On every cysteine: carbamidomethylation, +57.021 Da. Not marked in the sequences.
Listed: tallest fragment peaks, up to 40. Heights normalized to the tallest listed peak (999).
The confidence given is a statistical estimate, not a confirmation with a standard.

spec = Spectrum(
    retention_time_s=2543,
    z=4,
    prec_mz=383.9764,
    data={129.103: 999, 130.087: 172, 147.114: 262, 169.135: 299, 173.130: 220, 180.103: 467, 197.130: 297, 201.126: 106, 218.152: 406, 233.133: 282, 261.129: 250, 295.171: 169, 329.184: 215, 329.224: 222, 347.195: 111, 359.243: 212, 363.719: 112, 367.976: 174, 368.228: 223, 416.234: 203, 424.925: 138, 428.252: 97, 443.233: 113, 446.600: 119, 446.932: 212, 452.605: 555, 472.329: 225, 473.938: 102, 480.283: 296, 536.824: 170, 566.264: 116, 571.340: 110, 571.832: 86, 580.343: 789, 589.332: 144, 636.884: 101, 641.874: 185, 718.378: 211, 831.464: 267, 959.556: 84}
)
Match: LM(ox)LSLKLENKEAK (high)
Chemical formula: C67H121N17O21S; Theoretical neutral mass: 1531.8644 Da; Mass error: +7.9 ppm; Matched intensity: 68%; Organism: Homo sapiens; Order not fixed by the main ion series: N9-K10
Fragment ions:
- 129.103: y1-H2O
- 130.087: y1-NH3
- 147.114: y1
- 197.130: b2-CH4SO
- 201.126: y2-NH3
- 218.152: y2
- 233.133: a2
- 261.129: b2
- 295.171: y5(2+)
- 329.184: y3-H2O
- 347.195: y3
- 367.976: precursor-CH4SO(4+)
- 368.228: precursor-CH4SO(4+) M+1
- 416.234: y7(2+)
- 424.925: y11(3+)
- 443.233: b4-H2O
- 473.938: y12(3+)
- 480.283: y8(2+)
- 536.824: y9(2+)
- 571.340: y10-H2O(2+)
- 571.832: y10-NH3(2+)
- 580.343: y10(2+)
- 589.332: y5
- 636.884: y11(2+)
- 718.378: y6
- 831.464: y7
- 959.556: y8

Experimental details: The biological source of the sample is Homo sapiens. Protease: trypsin. Fragmentation: HCD.